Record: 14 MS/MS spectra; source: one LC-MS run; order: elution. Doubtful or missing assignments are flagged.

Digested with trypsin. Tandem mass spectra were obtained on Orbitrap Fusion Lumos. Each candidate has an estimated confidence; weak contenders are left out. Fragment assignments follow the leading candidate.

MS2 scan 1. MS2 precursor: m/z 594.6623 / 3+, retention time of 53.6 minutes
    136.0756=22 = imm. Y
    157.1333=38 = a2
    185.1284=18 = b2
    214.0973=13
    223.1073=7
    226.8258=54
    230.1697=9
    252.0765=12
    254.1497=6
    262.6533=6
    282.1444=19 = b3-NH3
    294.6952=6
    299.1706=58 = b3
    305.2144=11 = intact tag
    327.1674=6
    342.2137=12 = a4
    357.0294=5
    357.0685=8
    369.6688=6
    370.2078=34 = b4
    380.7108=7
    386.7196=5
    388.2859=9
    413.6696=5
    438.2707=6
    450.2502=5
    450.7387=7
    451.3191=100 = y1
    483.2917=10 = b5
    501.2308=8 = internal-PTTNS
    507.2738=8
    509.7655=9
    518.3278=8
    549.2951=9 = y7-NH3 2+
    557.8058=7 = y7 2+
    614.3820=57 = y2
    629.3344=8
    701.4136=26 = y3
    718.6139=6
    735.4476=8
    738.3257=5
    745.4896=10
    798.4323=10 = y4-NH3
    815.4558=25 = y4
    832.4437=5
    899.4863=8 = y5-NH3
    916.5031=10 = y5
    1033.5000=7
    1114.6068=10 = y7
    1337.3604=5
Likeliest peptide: AINALANPTTNSYK(tmtpro) (very high)
Share of listed intensity explained: 65%
Neutral mass: 1780.965 Da
Residues the ladder does not order: A1-I2, A6-N7, P8-T9

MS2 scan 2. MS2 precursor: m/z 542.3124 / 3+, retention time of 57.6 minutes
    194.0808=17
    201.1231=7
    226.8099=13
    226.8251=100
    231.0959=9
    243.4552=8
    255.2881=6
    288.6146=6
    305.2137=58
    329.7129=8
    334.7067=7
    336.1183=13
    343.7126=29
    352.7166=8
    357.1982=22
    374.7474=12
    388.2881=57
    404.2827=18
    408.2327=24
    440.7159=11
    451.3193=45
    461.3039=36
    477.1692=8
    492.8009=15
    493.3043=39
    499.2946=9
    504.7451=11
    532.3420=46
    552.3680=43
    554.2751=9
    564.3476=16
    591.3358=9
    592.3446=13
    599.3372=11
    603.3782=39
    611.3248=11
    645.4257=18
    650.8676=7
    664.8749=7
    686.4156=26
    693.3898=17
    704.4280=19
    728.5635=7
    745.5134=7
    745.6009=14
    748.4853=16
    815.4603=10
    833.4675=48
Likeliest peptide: no confident match
Neutral mass: 1623.915 Da

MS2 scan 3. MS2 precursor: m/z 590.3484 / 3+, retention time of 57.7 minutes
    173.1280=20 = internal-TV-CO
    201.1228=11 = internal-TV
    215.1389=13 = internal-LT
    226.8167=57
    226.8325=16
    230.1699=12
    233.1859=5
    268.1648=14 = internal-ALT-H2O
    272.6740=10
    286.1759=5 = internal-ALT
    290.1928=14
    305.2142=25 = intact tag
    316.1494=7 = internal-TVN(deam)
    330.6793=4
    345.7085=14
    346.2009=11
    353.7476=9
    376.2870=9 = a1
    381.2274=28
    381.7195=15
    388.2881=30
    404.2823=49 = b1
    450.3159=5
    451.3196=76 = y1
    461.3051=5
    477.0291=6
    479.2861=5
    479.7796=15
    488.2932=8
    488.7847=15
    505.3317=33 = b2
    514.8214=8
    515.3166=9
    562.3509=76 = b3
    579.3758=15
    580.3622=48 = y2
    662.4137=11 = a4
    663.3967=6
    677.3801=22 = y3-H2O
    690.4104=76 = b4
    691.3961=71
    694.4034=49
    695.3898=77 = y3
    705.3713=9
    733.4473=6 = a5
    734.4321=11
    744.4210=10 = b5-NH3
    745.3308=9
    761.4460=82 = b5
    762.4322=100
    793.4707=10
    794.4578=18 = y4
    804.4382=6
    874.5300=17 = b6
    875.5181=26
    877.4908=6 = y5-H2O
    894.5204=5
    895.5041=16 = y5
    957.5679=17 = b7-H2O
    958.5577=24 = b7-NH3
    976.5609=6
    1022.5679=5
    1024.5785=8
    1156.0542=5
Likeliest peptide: (tmtpro)-VTGQALTVN(deam)EK(tmtpro) (high)
Share of listed intensity explained: 55%
Neutral mass: 1768.023 Da
Residues the ladder does not order: none

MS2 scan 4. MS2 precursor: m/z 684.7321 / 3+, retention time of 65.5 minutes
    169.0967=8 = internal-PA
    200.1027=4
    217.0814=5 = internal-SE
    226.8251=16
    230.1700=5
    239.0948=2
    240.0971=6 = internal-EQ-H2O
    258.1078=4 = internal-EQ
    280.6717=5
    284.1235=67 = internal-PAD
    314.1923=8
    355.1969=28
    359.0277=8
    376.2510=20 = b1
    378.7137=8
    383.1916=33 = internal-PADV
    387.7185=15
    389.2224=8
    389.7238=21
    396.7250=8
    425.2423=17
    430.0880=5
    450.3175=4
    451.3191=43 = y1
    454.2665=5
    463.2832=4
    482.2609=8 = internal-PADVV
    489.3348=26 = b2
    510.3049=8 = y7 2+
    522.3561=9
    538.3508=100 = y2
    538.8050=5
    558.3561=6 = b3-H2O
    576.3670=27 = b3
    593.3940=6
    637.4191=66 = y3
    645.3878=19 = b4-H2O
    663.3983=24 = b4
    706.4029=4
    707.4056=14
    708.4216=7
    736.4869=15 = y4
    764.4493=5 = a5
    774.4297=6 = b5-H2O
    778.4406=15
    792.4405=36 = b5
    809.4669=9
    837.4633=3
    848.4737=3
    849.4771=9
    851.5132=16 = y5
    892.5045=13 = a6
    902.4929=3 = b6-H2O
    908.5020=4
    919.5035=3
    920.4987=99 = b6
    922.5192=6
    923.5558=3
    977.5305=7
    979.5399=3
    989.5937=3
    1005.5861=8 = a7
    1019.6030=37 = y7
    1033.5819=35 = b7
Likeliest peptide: (tmtpro)-AISSEQIPADVVSK(tmtpro) (very high)
Share of listed intensity explained: 72%
Protein match: Elongation factor Ts (tsf, P61331)
Organism: Bdellovibrio bacteriovorus
Neutral mass: 2051.174 Da
Peptide ends: one end was not made by the enzyme
Residues the ladder does not order: P8-A9

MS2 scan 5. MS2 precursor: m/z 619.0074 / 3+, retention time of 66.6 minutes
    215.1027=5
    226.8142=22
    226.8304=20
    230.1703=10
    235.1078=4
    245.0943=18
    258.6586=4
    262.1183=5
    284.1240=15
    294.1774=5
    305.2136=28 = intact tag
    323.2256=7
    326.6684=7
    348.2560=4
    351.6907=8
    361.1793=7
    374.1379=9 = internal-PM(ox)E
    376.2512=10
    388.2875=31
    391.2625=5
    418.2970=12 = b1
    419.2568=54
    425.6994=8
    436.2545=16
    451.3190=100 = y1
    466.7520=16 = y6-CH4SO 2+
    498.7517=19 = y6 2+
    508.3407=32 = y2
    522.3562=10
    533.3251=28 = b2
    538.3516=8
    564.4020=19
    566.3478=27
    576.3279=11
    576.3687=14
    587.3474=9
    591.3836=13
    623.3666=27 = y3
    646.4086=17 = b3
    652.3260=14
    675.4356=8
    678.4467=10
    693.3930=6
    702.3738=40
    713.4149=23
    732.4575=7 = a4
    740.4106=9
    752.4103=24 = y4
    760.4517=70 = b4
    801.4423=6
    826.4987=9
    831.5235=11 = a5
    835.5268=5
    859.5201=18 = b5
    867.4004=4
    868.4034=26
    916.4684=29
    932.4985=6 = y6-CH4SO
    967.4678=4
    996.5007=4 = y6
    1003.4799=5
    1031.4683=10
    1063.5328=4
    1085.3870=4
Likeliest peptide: (tmtpro)-LDLNVPM(ox)EDGK(tmtpro) (low); alternatively (tmtpro)-LDLNVPM(ox)EN(deam)GK(tmtpro) (very low)
Neutral mass: 1854.000 Da

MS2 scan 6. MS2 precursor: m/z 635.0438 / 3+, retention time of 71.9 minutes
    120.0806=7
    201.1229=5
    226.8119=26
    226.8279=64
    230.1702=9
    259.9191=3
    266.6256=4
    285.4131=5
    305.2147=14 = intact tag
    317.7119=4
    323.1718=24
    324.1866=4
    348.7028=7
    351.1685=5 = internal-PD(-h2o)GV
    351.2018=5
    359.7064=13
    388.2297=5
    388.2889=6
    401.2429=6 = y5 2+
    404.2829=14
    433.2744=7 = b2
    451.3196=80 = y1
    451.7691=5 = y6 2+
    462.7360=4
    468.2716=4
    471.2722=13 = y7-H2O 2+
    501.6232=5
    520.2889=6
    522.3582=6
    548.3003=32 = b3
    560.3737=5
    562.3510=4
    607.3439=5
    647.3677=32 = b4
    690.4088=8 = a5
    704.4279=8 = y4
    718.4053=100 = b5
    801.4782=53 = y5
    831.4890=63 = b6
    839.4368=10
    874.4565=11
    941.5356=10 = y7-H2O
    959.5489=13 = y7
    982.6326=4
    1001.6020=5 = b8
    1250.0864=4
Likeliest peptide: (tmtpro)-GADVALIGTPD(-h2o)GVK(tmtpro) (high)
Share of listed intensity explained: 62%
Neutral mass: 1902.110 Da
Residues the ladder does not order: G1-A2, D11-V13

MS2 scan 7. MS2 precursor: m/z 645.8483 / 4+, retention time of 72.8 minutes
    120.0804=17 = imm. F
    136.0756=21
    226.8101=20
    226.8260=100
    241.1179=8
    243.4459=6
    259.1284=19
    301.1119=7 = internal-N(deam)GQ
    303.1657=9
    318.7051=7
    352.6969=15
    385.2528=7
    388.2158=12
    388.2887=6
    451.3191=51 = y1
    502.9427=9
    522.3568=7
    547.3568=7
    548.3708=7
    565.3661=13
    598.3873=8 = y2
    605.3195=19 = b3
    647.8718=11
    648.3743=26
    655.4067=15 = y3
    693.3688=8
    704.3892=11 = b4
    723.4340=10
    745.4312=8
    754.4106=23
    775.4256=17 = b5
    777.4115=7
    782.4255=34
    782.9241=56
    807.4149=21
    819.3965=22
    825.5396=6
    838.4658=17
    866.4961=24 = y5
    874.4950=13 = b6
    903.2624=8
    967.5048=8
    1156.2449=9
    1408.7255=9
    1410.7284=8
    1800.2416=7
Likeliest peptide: (tmtpro)-GDQVAVMAN(deam)GQAPGLPNGFK(tmtpro) (high)
Share of listed intensity explained: 24%
Neutral mass: 2579.364 Da
Residues the ladder does not order: G1-Q3, M7-L15, P16-N17

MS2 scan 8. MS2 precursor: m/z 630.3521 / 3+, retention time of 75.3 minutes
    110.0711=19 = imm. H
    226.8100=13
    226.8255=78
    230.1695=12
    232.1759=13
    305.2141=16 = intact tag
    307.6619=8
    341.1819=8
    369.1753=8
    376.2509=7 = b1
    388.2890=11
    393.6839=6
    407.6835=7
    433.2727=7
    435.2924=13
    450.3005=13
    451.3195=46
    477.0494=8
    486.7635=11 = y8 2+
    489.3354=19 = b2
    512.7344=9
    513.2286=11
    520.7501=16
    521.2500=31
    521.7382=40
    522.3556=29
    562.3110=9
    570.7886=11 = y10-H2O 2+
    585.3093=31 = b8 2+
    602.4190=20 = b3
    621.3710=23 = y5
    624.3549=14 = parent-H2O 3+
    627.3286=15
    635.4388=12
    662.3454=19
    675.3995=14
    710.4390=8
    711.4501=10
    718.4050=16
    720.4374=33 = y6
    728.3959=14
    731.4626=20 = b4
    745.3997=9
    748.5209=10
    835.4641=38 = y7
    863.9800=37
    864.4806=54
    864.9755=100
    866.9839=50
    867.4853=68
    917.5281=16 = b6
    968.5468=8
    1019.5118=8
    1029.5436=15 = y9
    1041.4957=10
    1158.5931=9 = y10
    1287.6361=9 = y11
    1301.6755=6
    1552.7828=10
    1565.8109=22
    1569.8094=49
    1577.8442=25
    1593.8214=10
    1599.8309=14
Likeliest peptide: (tmtpro)-ALLEEGHDVYALVR (very high)
Share of listed intensity explained: 24%
Protein match: Dihydroflavonol-4-reductase (dfrA, Q6MRE5)
Organism: Bdellovibrio bacteriovorus
Neutral mass: 1888.034 Da
Residues the ladder does not order: Y10-R14

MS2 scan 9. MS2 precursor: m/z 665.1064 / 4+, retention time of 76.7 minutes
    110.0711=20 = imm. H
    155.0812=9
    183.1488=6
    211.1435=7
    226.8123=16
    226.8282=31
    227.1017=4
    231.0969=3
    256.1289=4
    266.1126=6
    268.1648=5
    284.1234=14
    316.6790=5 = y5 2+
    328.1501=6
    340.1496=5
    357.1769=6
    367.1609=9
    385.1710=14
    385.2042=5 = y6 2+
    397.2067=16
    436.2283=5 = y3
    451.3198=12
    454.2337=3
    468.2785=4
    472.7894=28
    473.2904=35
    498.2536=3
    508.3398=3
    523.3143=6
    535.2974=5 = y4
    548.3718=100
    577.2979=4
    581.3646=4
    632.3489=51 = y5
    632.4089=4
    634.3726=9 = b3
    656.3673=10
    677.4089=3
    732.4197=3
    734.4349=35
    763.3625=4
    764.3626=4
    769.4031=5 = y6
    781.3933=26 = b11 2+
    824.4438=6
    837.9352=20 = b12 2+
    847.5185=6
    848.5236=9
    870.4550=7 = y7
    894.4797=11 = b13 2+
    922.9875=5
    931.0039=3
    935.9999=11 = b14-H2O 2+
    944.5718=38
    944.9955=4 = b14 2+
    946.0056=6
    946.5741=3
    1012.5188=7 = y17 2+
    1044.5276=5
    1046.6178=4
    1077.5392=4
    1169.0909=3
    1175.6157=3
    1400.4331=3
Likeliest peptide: (tmtpro)-SIQ(deam)PAMLRDDEILTHPVFNR (high)
Share of listed intensity explained: 27%
Neutral mass: 2656.396 Da
Residues the ladder does not order: S1-Q3, P4-E11, F18-R20

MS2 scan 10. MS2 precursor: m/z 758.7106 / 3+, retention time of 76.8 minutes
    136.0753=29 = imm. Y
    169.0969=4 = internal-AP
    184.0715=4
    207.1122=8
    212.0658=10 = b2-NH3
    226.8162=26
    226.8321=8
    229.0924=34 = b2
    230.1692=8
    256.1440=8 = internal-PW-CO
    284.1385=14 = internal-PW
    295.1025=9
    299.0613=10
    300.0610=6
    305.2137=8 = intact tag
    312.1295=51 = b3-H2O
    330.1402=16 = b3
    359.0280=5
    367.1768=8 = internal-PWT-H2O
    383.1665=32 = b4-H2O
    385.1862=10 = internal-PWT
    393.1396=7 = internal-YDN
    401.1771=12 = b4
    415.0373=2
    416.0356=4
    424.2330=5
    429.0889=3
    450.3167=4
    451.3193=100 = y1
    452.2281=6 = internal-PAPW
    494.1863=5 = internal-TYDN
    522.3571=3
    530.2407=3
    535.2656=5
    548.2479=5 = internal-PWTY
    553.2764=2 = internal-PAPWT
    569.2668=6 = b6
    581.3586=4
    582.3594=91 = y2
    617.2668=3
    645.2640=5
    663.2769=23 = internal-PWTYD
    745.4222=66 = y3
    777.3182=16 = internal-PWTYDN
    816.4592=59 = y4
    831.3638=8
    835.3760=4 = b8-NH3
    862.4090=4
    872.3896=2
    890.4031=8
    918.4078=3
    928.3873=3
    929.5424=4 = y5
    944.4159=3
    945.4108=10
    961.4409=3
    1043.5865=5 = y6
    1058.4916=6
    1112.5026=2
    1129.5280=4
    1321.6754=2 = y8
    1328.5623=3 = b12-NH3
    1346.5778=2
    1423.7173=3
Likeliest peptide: NNTAPAPWTYDNIAYMK(tmtpro) (very high)
Share of listed intensity explained: 77%
Neutral mass: 2273.110 Da
Residues the ladder does not order: P5-A6, P7-T9, Y10-D11

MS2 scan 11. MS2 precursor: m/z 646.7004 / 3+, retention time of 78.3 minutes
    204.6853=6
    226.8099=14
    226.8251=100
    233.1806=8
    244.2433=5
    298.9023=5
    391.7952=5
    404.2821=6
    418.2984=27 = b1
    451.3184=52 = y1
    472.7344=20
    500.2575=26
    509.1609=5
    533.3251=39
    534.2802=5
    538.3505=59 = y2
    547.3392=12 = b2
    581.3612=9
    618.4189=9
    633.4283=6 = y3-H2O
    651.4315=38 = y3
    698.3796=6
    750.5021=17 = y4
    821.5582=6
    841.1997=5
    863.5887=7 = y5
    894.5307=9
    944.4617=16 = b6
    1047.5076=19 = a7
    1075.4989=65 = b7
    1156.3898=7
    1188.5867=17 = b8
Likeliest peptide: (tmtpro)-IEN(-nh3)ENGMIVLSK(tmtpro) (very low); alternatively (tmtpro)-IENEN(-nh3)GMIVLSK(tmtpro) (very low)
Neutral mass: 1937.079 Da

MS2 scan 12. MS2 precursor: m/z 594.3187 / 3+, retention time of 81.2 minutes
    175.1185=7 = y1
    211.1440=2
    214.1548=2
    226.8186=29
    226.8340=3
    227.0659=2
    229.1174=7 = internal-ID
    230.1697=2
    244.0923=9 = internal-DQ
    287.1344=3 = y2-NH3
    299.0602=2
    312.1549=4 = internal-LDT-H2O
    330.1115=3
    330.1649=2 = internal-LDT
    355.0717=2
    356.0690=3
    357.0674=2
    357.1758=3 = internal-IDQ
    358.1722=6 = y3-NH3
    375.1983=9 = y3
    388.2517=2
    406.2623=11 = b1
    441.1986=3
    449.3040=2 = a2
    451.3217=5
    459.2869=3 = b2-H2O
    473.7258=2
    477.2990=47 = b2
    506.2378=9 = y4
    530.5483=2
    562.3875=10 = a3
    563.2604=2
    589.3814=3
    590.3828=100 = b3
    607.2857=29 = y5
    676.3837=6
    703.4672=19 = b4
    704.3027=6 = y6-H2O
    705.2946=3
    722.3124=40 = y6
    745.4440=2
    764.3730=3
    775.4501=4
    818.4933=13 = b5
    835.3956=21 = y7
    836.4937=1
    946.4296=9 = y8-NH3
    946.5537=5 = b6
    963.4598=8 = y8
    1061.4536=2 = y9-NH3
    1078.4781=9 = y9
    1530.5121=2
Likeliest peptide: (tmtpro)-TALIDQLDTMAER (moderate)
Neutral mass: 1779.934 Da

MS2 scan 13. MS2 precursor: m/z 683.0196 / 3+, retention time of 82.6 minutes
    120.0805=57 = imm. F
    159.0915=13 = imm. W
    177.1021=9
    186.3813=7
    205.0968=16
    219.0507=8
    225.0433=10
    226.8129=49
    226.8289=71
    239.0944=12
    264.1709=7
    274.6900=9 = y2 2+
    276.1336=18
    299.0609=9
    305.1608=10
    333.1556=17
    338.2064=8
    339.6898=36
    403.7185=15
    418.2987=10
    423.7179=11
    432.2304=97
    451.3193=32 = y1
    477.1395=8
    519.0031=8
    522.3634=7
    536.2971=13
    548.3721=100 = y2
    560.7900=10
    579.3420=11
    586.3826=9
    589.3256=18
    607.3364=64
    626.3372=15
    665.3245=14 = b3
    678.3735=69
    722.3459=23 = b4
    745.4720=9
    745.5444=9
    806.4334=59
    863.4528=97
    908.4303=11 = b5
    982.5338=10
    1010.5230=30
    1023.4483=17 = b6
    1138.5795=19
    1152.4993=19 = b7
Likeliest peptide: (tmtpro)-MNN(deam)GWDEFSIPK(tmtpro) (high); alternatively (tmtpro)-MN(deam)NGWDEFSIPK(tmtpro) (very low)
Share of listed intensity explained: 25%
Neutral mass: 2046.037 Da
Residues the ladder does not order: M1-N3, F8-I10

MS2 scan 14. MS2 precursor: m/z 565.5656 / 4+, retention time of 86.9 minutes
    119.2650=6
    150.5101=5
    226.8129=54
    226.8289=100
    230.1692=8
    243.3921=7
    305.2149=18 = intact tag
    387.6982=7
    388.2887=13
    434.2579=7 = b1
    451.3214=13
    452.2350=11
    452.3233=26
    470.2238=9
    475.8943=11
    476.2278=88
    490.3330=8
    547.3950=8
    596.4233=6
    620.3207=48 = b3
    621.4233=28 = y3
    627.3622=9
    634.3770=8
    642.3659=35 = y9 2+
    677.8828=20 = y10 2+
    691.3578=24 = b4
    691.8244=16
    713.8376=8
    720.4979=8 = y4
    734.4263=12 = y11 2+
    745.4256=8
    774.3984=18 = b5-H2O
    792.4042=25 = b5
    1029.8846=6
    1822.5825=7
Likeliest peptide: (tmtpro)-EGEATLAPSLDLVGK(tmtpro)I with a calcium ion in place of two protons (+37.947 Da); the site is not settled (high)
Neutral mass: 2258.233 Da